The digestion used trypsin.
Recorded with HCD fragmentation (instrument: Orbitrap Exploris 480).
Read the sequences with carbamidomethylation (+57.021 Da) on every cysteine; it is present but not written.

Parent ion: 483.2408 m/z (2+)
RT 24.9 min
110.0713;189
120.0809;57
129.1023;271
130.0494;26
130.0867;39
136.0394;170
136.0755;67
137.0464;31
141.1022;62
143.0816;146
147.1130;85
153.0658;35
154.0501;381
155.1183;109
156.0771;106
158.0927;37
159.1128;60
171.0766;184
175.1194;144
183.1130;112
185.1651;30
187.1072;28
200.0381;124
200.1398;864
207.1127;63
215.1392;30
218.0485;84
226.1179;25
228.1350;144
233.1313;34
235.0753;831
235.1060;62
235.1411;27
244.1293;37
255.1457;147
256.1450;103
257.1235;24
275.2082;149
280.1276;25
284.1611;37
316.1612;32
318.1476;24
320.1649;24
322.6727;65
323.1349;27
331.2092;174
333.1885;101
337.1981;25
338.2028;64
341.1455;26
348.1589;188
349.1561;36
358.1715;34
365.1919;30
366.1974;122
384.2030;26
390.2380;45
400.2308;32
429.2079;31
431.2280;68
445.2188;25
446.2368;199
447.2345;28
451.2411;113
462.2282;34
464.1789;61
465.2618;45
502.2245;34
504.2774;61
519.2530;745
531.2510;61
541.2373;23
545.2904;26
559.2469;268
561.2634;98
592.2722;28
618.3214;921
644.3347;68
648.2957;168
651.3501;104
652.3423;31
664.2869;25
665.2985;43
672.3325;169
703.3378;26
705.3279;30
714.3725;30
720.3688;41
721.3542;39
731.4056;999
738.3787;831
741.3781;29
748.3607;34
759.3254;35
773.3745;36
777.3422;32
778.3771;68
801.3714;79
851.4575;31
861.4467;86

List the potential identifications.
{"SM[+15.9949]IVGESAR": "secure, 99%"}

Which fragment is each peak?
731.4056 → y7
618.3214 → y6
235.0753 → b2
519.2530 → y5
348.1589 → b3
171.0766 → b2-CH4SO
175.1194 → y1
451.2411 → precursor-CH4SO²⁺
333.1885 → y3
158.0927 → y1-NH3
284.1611 → b3-CH4SO
462.2282 → y4
502.2245 → y5-NH3
316.1612 → y3-NH3
714.3725 → y7-NH3
320.1649 → a3
Apparently also in the isolation window: NISFNDKK (2+), giving y1 147.1130, b2 228.1350, y2 275.2082, y3 390.2380, y4 504.2774, y5 651.3501, y6 738.3787, y7 851.4575